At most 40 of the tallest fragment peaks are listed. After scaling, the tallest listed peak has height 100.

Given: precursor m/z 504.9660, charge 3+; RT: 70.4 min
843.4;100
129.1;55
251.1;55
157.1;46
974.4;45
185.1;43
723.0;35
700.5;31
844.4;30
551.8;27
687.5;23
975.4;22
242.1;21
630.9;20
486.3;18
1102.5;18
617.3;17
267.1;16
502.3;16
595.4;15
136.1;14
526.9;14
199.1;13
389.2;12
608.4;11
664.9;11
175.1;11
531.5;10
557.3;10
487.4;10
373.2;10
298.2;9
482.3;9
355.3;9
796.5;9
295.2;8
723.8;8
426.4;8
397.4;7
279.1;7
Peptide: IALLKMPEDLLTR
Conf.: very strong
Molecular formula: C68H121N17O19S | Calculated mass: 1511.8745 Da | Error: +1.1 ppm | Bond coverage: 10 of 12 | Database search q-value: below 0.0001 | Stretches of unproven order: P7-E8, L11-T12
Peak labels:
843.4	y_7+
157.1	a_2+ or y_1-H2O+
974.4	y_8+
185.1	b_2+
700.5	y_12++
844.4	y_7+ 13C
551.8	y_9++
975.4	y_8+ 13C
1102.5	y_9+
617.3	y_5+
502.3	y_4+
389.2	y_3+
608.4	y_10++
664.9	y_11++
175.1	y_1+
298.2	b_3+

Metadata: Digestion of the proteins employed trypsin. Which instrument and fragmentation? Orbitrap Fusion and HCD. Fragment masses are of low resolution, good to about 0.5 m/z.